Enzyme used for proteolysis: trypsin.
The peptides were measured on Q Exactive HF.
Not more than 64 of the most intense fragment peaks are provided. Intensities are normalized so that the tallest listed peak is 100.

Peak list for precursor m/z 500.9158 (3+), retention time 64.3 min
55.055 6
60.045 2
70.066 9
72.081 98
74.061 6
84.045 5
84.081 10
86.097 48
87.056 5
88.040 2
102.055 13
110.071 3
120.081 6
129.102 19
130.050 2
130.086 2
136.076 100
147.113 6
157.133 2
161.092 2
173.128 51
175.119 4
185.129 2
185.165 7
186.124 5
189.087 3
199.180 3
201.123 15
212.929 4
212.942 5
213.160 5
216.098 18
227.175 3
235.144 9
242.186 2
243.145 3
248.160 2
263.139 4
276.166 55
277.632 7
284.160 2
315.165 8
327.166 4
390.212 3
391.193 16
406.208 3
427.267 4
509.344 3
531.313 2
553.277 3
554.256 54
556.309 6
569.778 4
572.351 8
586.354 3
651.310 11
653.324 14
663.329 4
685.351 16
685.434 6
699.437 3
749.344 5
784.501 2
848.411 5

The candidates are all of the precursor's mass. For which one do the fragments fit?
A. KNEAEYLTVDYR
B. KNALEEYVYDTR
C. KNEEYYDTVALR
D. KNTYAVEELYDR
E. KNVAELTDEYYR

KNALEEYVYDTR, listed as B. Matches among the b and y ions: 5 for A, 12 for B, 2 for C, 2 for D and 2 for E.

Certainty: almost certain, 99%
Peak identities:
175.119  y1
276.166  y2
391.193  y3
554.256  y4
277.632  y4++
653.324  y5
327.166  y5++
243.145  b2
427.267  b4
556.309  b5
685.351  b6
848.411  b7
157.133  internal AL-CO
185.129  internal AL
235.144  internal YV-CO
263.139  internal YV
72.081  imm. V
74.061  imm. T
84.045  imm. E-H2O
84.081  imm. K-NH3
86.097  imm. L/I
87.056  imm. N
88.040  imm. D
102.055  imm. E
136.076  imm. Y